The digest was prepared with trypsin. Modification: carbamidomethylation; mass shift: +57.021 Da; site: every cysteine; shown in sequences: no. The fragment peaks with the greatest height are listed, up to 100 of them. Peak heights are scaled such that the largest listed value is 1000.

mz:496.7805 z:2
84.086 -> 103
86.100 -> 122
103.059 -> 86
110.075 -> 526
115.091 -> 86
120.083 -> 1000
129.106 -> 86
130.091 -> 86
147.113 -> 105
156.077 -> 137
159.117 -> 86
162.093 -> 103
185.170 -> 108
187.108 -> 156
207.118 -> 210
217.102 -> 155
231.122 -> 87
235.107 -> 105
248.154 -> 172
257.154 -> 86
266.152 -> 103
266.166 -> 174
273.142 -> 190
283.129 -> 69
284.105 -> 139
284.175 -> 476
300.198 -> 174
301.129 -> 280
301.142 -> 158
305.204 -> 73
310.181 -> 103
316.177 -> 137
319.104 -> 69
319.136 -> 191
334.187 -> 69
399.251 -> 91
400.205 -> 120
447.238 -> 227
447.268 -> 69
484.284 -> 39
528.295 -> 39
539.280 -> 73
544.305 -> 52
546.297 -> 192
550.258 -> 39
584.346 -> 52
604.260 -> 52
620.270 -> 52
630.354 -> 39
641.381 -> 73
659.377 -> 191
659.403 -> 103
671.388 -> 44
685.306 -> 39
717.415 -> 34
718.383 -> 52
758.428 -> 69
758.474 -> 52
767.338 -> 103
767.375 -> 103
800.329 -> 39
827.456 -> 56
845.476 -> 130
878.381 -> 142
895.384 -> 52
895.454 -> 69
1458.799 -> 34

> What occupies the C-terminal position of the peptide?
Lysine (K)

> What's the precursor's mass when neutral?
Neutral mass: 991.546 Da; formula: (m/z − 1.00728) × 2.

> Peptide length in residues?
Number of residues: 8.

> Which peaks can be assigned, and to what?
F immonium at 120.08, y1 at 147.11, b2 at 235.11, y2 at 284.18, y3 at 447.24, b4 at 447.27, y4-H2O at 528.30, y4 at 546.30, y5 at 659.38, y7 at 845.48

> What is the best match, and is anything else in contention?
FSVLVYHK
Chance of being right: 0.99

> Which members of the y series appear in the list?
y1, y2, y3, y4, y5 and y7.

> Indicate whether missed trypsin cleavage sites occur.
No missed sites.